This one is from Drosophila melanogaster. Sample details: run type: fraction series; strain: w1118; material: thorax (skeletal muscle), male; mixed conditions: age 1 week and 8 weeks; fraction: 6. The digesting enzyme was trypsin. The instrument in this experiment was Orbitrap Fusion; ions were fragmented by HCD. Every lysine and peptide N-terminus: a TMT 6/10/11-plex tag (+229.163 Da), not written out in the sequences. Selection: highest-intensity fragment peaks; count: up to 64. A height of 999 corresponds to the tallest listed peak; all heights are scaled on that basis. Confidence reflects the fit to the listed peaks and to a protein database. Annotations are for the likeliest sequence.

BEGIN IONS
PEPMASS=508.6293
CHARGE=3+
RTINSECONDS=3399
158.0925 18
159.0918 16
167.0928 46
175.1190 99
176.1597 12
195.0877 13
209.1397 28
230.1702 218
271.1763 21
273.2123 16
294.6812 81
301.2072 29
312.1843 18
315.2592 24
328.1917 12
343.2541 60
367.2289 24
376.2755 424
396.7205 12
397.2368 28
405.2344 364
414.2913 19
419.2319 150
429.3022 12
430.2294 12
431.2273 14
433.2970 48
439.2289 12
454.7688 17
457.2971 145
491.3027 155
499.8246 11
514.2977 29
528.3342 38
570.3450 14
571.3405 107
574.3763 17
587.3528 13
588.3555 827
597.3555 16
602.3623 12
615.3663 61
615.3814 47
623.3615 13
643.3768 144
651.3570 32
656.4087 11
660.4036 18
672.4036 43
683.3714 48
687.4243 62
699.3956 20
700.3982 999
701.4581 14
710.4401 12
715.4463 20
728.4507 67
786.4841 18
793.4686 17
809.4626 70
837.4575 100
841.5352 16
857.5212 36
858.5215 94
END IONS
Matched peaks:
159.0918  immonium W
167.0928  int(GH-CO)
195.0877  int(GH)
230.1702  tag ion
294.6812  y3^2
315.2592  a1
343.2541  b1
376.2755  y1
419.2319  b5^2
429.3022  a2
457.2971  b2
491.3027  y2
570.3450  y3-H2O
588.3555  y3
615.3814  a3
643.3768  b3
672.4036  a4
683.3714  b4-NH3
687.4243  y4
700.3982  b4
809.4626  a5
837.4575  b5
Peptide call: LNWGHVPDK
P(correct): 0.99
PTMs: only the fixed ones
Elemental formula: C65[13C]8H112N16[15N]2O17
Calculated mass: 1522.8662 Da
Precursor mass error: -0.1 ppm
Share of listed intensity explained: 71%
Bond coverage: 8 of 8
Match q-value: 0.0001
From protein: Terribly reduced optic lobes, isoform BD (trol, A0ACD4DAU3)
Neutral mass: 1522.866 Da
Residues whose order the peaks leave open: none